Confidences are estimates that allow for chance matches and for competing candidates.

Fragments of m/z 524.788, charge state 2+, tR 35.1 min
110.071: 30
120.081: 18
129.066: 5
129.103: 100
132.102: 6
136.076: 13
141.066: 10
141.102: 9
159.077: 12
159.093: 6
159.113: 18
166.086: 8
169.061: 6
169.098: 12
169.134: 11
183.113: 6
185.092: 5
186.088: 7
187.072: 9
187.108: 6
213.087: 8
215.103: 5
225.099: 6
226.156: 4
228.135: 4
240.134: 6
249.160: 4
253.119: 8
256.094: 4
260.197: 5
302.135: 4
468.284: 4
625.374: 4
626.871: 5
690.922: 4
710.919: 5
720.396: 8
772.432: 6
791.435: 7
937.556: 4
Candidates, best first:
- KEAPKELSF | 90%
Elemental formula: C48H77N11O15; Monoisotopic mass: 1047.5601 Da; Share of listed intensity explained: 14%; Source protein: Uridine 5'-monophosphate synthase (UMPS, P11172); Residues: 219-227; Residues whose order the peaks leave open: K1-E2, P4-L7
Peak annotations: 120.08 [imm. F], 720.40 [y_6], 166.09 [y_1], 253.12 [y_2], 791.44 [y_7], 240.13 [b_2-18]

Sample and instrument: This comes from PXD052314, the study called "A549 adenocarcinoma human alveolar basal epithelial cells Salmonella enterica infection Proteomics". Organisms in this study: Escherichia coli and Homo sapiens. The peptides were analyzed without enzymatic digestion. Precursors were fragmented using HCD; instrument: Orbitrap Exploris 480.